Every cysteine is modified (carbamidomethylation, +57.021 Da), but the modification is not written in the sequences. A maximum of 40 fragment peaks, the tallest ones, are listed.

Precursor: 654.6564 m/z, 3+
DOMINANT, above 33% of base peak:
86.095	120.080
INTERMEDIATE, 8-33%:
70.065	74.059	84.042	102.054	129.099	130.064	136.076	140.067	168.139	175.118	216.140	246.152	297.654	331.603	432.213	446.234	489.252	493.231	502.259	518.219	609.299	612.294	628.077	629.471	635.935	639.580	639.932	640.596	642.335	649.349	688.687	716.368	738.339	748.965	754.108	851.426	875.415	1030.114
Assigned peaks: y1 175.12 | y2 246.15 | y4 446.23 | y5 609.30 | y6 738.34 | y7 851.43 | b7-H2O 716.37 | T immonium 74.06 | L/I immonium 86.10 | E immonium 102.05 | F immonium 120.08 | Y immonium 136.08
Peptide call: FGTVESLFETIEYAEAR
Est. probability: 90%
Chemical formula: C89H132N20O30
Precursor mass error: +2.8 ppm
Explained intensity: 52%
Cleavages seen: 6 of 16
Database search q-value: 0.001
Source protein: Enolase (HFX_2343, I3R720)
Order not fixed by the main ion series: F1-T10, A14-E15

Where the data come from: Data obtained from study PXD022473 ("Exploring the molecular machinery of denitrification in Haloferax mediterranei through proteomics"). Source organism: Haloferax mediterranei ATCC 33500. enzyme=trypsin. The fragments were produced by CID.